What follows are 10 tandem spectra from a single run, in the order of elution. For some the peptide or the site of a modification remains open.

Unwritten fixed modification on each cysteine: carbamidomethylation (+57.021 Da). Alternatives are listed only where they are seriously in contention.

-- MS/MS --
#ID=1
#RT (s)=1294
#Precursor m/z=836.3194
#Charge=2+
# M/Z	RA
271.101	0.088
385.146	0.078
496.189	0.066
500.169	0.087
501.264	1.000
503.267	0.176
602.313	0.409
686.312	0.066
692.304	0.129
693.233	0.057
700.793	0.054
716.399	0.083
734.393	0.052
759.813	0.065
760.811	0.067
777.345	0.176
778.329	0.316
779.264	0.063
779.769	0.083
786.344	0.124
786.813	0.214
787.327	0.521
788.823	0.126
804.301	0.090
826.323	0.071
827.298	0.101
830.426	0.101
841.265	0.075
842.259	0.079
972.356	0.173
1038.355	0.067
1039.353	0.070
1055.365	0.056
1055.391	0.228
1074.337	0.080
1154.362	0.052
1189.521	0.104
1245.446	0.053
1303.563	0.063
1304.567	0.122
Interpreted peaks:
  501.264 y4
  602.313 y5 +T
  830.426 y7 +DL
  1189.521 y10 +DDE
  1303.563 y11 +N
  700.793 y12-NH3 2+
  271.101 b3-H3PO4
  385.146 b4-H3PO4
  500.169 b5-H3PO4
  972.356 b9-H3PO4
  787.327 precursor-H3PO4 2+
Ranked matches: {"S[Phospho]SNNDDEDLTPEQK": 0.60, "SS[Phospho]NNDDEDLTPEQK": 0.25}
The doubt is over which residue is modified.

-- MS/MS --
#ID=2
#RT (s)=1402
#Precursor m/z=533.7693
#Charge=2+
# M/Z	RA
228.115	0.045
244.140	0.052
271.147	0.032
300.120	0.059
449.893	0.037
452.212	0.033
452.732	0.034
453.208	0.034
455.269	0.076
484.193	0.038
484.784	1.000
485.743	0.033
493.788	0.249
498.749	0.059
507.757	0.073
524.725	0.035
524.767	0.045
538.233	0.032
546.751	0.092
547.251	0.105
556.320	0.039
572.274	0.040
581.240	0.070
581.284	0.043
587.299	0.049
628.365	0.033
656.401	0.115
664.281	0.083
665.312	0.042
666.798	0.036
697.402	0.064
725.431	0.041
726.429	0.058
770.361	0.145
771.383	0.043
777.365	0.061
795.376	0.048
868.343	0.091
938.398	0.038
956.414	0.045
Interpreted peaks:
  656.401 y6
  244.140 b2 +SR
  581.240 b5 +S[Phospho]AV
  795.376 b7 +TL
  725.431 y7-H3PO4
  664.281 b6-H2O
  697.402 b7-H3PO4
  777.365 b7-H2O
  484.784 precursor-H3PO4 2+
  524.767 precursor-H2O 2+
Ranked matches: {"SRS[Phospho]AVTLPR": 0.95}
Modified residues: phosphorylation on S3
Elemental formula: C41H76N15O16P
Precursor mass error: -8.6 ppm
Cleavages seen: 4 of 8
Protein's organism: Homo sapiens

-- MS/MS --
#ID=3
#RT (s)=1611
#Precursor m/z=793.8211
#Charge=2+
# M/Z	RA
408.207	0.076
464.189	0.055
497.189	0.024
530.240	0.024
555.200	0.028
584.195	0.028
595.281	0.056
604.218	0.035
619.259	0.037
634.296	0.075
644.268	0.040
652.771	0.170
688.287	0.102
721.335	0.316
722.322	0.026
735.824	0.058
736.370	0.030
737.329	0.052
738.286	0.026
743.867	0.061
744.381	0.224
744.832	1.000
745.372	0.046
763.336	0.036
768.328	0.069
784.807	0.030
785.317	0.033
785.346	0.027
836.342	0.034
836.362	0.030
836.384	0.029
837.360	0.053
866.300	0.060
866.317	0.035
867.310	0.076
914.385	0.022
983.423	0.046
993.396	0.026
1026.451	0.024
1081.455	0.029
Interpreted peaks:
  408.207 y4
  721.335 y7 +PTD
  836.362 y8 +D
  983.423 y9 +F
  604.218 b5
  866.300 b7 +FD
  652.771 y12-H3PO4 2+
  688.287 y13-H3PO4 2+
  768.328 b7-H3PO4
  1081.455 b10-H3PO4
  744.832 precursor-H3PO4 2+
  784.807 precursor-H2O 2+
  785.317 precursor-NH3 2+
Ranked matches: {"IAS[Phospho]HDFDPTDSSSK": 0.90}
Modified residues: phosphorylation on S3
Elemental formula: C63H96N17O29P
Precursor mass error: -1.3 ppm
Cleavages seen: 4 of 13
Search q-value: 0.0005
Protein's organism: Homo sapiens

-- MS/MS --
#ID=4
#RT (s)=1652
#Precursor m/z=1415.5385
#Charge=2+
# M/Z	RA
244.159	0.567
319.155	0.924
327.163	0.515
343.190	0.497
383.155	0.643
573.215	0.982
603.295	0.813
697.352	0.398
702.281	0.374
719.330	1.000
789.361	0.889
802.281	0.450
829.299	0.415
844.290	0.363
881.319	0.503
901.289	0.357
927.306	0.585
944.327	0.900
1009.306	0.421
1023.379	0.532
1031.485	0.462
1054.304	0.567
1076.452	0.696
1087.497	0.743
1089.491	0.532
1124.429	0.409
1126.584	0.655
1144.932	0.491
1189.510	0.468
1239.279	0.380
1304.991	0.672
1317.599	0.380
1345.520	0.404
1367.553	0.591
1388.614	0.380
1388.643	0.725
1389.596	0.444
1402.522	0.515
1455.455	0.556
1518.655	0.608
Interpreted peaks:
  603.295 y5
  789.361 y7 +AD
  1087.497 y11
  1317.599 y13 +TE
  1388.614 y14 +A
  327.163 b4
  944.327 b10-H3PO4
Ranked matches: {"AAPSS[Phospho]EGDSCDGVEATEGPGSADTEEPK": 0.35, "AAPS[Phospho]SEGDSCDGVEATEGPGSADTEEPK": 0.30, "AAPSSEGDS[Phospho]CDGVEATEGPGSADTEEPK": 0.25}
The doubt is over which residue is modified.
Protein's organism: Homo sapiens

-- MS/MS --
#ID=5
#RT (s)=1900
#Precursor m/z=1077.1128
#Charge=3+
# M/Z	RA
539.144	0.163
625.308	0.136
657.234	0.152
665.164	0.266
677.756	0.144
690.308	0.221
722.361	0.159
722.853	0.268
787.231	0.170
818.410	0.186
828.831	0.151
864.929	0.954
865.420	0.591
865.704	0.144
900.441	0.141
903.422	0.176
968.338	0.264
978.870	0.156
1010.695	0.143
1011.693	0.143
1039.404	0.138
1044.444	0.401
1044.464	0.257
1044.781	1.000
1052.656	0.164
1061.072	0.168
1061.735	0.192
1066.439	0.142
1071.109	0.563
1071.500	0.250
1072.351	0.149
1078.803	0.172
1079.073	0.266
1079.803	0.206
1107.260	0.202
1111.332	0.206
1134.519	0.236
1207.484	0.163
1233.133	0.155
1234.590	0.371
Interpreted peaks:
  690.308 y6
  818.410 y7 +K
  1134.519 y11
  722.361 y14 2+ +PVI
  864.929 y17 2+ +PST
  900.441 y18 2+ +A
  1071.500 y22-NH3 2+
  665.164 b6-H3PO4
  1039.404 b21-H2O 2+
  1044.444 precursor-H3PO4 3+
  1071.109 precursor-H2O 3+
  1044.781 precursor-H3PO4 3+ iso1
Ranked matches: {"S[Phospho]HM[Oxidation]SGS[Phospho]PGPGGSNTAPSTPVIGGSDKPGMEEK": 0.25, "SHM[Oxidation]S[Phospho]GS[Phospho]PGPGGSNTAPSTPVIGGSDKPGMEEK": 0.10, "S[Phospho]HM[Oxidation]S[Phospho]GSPGPGGSNTAPSTPVIGGSDKPGMEEK": 0.05}
The doubt is over which residue is modified.

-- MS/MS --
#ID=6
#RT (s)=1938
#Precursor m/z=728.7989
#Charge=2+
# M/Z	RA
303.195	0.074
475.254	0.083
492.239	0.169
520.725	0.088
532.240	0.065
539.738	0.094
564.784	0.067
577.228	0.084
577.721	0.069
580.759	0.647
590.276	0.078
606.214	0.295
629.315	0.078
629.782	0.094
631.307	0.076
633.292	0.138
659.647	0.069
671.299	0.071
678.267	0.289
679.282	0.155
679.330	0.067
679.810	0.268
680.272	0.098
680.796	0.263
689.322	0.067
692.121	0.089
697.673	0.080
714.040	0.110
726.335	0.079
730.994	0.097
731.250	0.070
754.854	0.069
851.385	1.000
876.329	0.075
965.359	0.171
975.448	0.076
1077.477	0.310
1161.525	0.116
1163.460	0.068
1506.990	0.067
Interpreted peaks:
  492.239 y4
  851.385 y7 +PFD
  1077.477 y9 +PE
  606.214 b5
  965.359 b8 +PFD
  580.759 y10-H3PO4 2+
  679.810 precursor-H3PO4 2+
Ranked matches: {"TPT[Phospho]PEPFDSETR": 0.85}
Modified residues: phosphorylation on T3
Elemental formula: C59H90N15O26P
Precursor mass error: -5.9 ppm
Cleavages seen: 3 of 11
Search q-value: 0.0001
Protein's organism: Homo sapiens

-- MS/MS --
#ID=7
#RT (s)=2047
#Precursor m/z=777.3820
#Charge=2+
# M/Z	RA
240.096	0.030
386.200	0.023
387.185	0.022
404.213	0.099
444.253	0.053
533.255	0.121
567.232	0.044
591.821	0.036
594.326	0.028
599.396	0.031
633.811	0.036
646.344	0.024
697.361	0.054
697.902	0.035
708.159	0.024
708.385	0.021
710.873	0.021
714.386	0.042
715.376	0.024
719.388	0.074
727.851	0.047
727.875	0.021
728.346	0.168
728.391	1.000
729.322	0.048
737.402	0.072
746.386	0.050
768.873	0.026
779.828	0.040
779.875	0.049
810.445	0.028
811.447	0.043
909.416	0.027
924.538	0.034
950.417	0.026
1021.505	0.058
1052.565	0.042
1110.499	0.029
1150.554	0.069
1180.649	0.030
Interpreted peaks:
  404.213 y3 +QEK
  533.255 y4 +E
  646.344 y5 +I
  1110.499 y9
  633.811 y10 2+ +R
  444.253 b4
  1021.505 b9
  1150.554 b10 +E
  386.200 y3-H2O
  387.185 y3-NH3
  697.361 b7-H3PO4
  810.445 b8-H3PO4
  1052.565 b10-H3PO4
  1180.649 b11-H3PO4
  728.391 precursor-H3PO4 2+
  768.873 precursor-NH3 2+
Ranked matches: {"SLSRPSS[Phospho]LIEQEK": 0.60, "SLSRPS[Phospho]SLIEQEK": 0.35}
The doubt is over which residue is modified.
Protein's organism: Homo sapiens

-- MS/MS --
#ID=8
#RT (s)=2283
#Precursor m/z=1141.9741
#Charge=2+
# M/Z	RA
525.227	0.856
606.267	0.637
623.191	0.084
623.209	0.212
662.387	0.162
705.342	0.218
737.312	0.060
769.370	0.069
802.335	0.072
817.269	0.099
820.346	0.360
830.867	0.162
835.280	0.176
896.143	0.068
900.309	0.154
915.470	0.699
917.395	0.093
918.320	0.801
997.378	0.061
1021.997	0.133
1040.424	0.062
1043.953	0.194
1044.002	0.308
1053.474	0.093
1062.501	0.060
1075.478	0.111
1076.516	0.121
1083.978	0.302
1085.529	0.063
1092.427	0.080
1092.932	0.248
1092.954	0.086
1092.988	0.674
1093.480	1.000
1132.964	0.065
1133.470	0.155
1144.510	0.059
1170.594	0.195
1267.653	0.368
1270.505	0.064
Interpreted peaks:
  606.267 y5
  705.342 y6 +V
  915.470 y8 +PL
  1170.594 y11 +PGT
  1267.653 y12 +P
  830.867 y15 2+ +PDT[Phospho]
  623.209 b5
  835.280 b7 +PD
  525.227 b5-H3PO4
  737.312 b7-H3PO4
  817.269 b7-H2O
  918.320 b8-H3PO4
  1270.505 b12-H3PO4
  1092.988 precursor-H3PO4 2+
  1132.964 precursor-H2O 2+
  1133.470 precursor-NH3 2+
  1093.480 precursor-H3PO4 2+ iso1
Ranked matches: {"T[Phospho]PESQPDT[Phospho]PPGTPLVSQDEK": 0.65, "TPES[Phospho]QPDT[Phospho]PPGTPLVSQDEK": 0.25}
The doubt is over which residue is modified.
Protein's organism: Homo sapiens

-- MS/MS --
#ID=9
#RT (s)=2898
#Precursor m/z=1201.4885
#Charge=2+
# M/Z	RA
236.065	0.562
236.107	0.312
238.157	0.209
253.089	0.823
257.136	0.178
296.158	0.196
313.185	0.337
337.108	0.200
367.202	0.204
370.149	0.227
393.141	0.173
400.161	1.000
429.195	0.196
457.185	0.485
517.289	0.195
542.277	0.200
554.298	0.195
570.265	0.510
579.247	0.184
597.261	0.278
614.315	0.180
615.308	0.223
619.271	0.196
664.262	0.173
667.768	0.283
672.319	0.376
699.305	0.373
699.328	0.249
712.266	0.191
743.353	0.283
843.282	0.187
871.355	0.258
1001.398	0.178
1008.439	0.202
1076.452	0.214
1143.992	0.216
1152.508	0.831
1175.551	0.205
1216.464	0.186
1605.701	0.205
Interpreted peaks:
  597.261 y5
  253.089 b2 +DH
  400.161 b3 +F
  457.185 b4 +G
  570.265 b5 +L
  699.305 b6 +E
  871.355 b8 +GD
  1216.464 b11 +EES
  313.185 y3-H3PO4
  579.247 y5-H2O
  614.315 y6-H3PO4
  743.353 y7-H3PO4
  1175.551 y11-H3PO4
  1605.701 y15-H3PO4
  1152.508 precursor-H3PO4 2+
Ranked matches: {"DHFGLEGDEESTMLEDSVS[Phospho]PK": 0.95, "DHFGLEGDEESTMLEDS[Phospho]VSPK": 0.05}
The doubt is over which residue is modified.
Modified residues: phosphorylation on S19
Elemental formula: C97H149N24O43PS
Precursor mass error: -1.8 ppm
Cleavages seen: 8 of 20
Protein's organism: Homo sapiens

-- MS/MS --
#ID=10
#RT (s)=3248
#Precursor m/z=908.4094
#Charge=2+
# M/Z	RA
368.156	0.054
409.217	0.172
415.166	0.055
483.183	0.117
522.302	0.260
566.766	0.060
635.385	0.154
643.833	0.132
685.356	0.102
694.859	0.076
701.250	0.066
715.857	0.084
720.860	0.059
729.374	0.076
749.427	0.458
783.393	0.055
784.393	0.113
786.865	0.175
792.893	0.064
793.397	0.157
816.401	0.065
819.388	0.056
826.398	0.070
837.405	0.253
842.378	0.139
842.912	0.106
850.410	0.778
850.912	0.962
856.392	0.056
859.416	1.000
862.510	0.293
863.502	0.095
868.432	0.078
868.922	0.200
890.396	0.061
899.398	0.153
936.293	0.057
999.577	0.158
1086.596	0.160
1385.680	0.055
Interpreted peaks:
  409.217 y3 +FSR
  522.302 y4 +L
  635.385 y5 +L
  749.427 y6 +N
  862.510 y7 +I
  999.577 y8 +H
  1086.596 y9 +S
  786.865 y13 2+
  643.833 y11-H3PO4 2+
  842.378 y14-NH3 2+
  936.293 b8-H2O
  859.416 precursor-H3PO4 2+
  899.398 precursor-H2O 2+
Ranked matches: {"DQSTS[Phospho]MSHINLLFSR": 0.85, "DQS[Phospho]TSMSHINLLFSR": 0.05}
The doubt is over which residue is modified.
Modified residues: phosphorylation on S5
Elemental formula: C73H119N22O28PS
Precursor mass error: +1.1 ppm
Cleavages seen: 8 of 14
Protein's organism: Homo sapiens

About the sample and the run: The sample material stems from Homo sapiens. Proteins were digested with trypsin. Instrument of acquisition: autoflex.